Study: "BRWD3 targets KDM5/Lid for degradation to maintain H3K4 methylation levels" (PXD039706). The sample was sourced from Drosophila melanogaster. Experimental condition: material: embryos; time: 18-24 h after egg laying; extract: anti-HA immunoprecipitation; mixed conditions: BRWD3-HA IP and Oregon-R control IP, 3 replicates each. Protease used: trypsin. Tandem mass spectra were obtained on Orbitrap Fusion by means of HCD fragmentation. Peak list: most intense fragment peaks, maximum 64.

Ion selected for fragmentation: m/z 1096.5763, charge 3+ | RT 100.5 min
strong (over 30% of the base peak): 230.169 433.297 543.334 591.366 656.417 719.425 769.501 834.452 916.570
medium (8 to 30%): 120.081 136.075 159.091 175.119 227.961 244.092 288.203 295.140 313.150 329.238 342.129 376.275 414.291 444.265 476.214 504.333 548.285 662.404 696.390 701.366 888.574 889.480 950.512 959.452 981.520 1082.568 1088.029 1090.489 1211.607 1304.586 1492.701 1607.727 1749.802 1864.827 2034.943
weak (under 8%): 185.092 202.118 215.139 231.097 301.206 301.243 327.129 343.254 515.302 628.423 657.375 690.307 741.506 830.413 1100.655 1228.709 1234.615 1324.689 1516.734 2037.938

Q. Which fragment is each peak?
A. 120.081: imm. F, 136.075: imm. Y, 185.092: int(PS), 230.169: cleaved tag, 231.097: int(TE), 244.092: int(DQ), 295.140: int(PSQ-18), 301.206: b1, 313.150: int(PSQ), 376.275: y1, 414.291: b2, 433.297: y2, 476.214: int(PSQY), 504.333: y3, 543.334: b3, 591.366: y4, 628.423: a4, 656.417: b4, 662.404: y5, 690.307: int(PSQYVD), 719.425: y6, 741.506: a5, 769.501: b5, 834.452: y7, 888.574: a6, 916.570: b6, 981.520: y8, 1082.568: y9, 1100.655: b8, 1211.607: y10, 1228.709: b9, 1324.689: y11

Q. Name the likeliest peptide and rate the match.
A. [TMT6plex]-AIEILFPSQYVDQTELETFDGASAGK[TMT6plex], probability 0.99

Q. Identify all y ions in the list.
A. y1, y2, y3, y4, y5, y6, y7, y8, y9, y10 and y11.

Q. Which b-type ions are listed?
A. b1, b2, b3, b4, b5, b6, b8 and b9.

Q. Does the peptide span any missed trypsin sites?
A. None were missed.